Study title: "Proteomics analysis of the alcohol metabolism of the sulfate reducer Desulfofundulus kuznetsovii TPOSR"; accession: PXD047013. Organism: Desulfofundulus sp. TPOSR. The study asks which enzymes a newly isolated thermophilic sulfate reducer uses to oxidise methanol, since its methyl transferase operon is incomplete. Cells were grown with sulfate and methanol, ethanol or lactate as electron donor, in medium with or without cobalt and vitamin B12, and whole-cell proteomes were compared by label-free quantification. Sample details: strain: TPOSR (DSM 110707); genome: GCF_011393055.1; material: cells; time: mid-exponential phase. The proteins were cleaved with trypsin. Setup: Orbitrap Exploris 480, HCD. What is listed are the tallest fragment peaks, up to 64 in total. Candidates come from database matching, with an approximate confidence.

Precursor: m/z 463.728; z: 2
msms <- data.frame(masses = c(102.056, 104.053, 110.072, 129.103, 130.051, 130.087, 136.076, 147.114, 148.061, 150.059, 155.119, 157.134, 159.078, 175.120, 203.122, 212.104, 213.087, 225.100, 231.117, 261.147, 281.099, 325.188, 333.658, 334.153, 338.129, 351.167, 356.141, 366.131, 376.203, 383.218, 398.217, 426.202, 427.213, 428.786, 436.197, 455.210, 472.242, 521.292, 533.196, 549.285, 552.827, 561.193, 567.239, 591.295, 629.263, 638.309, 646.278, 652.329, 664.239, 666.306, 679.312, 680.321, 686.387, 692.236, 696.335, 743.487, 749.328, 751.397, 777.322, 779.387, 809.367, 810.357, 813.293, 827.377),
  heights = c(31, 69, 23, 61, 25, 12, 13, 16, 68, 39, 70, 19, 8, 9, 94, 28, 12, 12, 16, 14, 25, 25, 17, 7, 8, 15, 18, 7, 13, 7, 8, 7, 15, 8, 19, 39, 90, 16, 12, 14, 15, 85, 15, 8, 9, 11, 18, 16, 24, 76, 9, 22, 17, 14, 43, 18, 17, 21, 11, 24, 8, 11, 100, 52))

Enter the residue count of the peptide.
It has 8 residues.

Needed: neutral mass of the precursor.
By the relation M = (m/z − 1.00728) × 2, M is 925.441 Da.

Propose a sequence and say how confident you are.
VMSHPNIE - probable

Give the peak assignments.
102.056 = immonium E, 104.053 = immonium M, 110.072 = immonium H, 130.051 = y1-H2O, 148.061 = y1, 203.122 = a2, 212.104 = internal PN, 225.100 = internal SH, 231.117 = b2, 261.147 = y2, 325.188 = internal PNI, 333.658 = b6++, 338.129 = internal MSH-H2O, 356.141 = internal MSH, 427.213 = a4, 436.197 = internal SHPN, 455.210 = b4, 472.242 = y4, 591.295 = y5-H2O, 638.309 = a6, 666.306 = b6, 679.312 = y6-NH3, 696.335 = y6, 751.397 = a7, 779.387 = b7, 809.367 = y7-H2O, 810.357 = y7-NH3, 827.377 = y7